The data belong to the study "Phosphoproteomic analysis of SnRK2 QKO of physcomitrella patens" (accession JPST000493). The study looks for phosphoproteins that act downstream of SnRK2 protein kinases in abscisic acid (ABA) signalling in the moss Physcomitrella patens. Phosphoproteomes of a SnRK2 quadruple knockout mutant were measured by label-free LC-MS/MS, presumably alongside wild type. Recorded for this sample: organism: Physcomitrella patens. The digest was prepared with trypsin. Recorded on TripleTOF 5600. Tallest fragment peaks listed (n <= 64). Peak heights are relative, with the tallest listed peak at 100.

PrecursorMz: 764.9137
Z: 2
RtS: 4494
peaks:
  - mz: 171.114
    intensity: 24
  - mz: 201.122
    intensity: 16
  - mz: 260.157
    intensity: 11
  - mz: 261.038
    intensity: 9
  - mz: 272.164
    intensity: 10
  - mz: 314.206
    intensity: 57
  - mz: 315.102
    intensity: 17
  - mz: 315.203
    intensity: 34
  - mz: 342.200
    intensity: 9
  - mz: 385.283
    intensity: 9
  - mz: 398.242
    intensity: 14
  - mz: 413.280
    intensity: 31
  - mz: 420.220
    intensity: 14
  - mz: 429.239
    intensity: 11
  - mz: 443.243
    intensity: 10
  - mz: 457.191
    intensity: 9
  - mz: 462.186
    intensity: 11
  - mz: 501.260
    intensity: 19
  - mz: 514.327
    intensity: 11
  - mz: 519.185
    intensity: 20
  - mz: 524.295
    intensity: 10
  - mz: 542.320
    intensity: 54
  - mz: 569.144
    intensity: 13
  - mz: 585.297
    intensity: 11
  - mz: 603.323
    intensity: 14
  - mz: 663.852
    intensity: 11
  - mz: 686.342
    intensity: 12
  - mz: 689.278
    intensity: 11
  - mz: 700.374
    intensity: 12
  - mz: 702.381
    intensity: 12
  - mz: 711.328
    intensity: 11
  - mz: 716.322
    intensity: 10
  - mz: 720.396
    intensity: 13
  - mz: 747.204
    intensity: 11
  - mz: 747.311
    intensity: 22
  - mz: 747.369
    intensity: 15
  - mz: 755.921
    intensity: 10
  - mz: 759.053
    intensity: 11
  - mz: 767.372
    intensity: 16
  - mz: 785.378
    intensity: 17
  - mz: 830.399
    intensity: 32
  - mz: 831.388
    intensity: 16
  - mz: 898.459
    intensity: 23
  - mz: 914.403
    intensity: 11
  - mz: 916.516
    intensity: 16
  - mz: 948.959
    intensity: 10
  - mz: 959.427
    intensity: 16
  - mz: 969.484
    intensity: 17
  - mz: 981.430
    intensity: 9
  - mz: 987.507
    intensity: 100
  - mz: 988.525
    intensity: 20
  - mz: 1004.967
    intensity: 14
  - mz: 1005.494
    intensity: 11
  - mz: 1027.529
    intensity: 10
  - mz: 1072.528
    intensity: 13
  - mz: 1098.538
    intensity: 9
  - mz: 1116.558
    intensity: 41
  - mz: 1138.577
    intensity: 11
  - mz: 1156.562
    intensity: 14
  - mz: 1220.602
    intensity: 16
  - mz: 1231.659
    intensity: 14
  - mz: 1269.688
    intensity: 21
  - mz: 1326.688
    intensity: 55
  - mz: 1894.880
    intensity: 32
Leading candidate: SILVEPTSGNTGIGLA, probability 0.99
Modifications: none; Elemental formula: C66H113N17O24; Calculated monoisotopic mass: 1527.8144 Da; Explained intensity: 42%; Cleavages seen: 8 of 15; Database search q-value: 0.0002; Observed mass: 1527.813 Da; Peptide ends: one end was not made by the enzyme
Peak labels: 260.157: y3+, 702.381: y8+, 987.507: y11+, 1116.558: y12+, 201.122: b2+, 314.206: b3+, 413.280: b4+, 542.320: b5+, 1156.562: b12+, 1269.688: b13+, 1326.688: b14+, 969.484: y11-H2O+, 1098.538: y12-H2O+, 1138.577: b12-H2O+, 385.283: a4+, 514.327: a5+, 755.921: p-H2O++, 342.200: int. LVE